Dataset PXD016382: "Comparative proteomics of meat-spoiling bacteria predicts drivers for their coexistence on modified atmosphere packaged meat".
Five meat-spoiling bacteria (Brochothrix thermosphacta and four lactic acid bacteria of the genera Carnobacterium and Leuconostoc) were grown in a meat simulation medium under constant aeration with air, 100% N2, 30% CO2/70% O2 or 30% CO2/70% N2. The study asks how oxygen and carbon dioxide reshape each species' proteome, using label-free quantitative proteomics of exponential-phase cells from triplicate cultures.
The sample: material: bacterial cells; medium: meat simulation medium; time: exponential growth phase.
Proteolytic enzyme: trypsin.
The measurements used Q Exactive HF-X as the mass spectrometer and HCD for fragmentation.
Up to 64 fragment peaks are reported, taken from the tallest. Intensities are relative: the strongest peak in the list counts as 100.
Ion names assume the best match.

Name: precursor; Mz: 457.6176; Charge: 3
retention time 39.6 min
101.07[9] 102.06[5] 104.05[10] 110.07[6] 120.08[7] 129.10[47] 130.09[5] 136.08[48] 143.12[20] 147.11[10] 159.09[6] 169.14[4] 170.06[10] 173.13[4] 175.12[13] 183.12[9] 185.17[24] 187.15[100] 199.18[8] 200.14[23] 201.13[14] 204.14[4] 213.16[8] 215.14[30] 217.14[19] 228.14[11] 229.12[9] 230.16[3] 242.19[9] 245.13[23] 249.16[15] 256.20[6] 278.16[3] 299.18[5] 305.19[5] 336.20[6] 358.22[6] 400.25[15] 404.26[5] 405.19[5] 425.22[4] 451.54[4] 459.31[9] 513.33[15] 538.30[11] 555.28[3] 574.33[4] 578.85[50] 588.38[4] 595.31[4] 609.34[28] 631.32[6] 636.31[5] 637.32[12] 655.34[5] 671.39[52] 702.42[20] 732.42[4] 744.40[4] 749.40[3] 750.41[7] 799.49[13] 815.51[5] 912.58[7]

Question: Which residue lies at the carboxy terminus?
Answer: Arginine, R.

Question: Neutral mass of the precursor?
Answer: 1369.831 Da. Working: subtract the proton mass 1.00728 from the m/z, then multiply by 3.

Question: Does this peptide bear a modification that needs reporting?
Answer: The answer is no.

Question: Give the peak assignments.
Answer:
mz,ion
104.05,imm(M)
175.12,y1
187.15,a2
215.14,b2
230.16,y4²⁺
336.20,y6²⁺
358.22,internal LML
400.25,y7²⁺
459.31,y4
513.33,y9²⁺
574.33,y5
578.85,y10²⁺
671.39,y6
799.49,y7
912.58,y8

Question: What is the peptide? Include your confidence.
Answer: TLMLIKPDGVKR
Confidence: 99%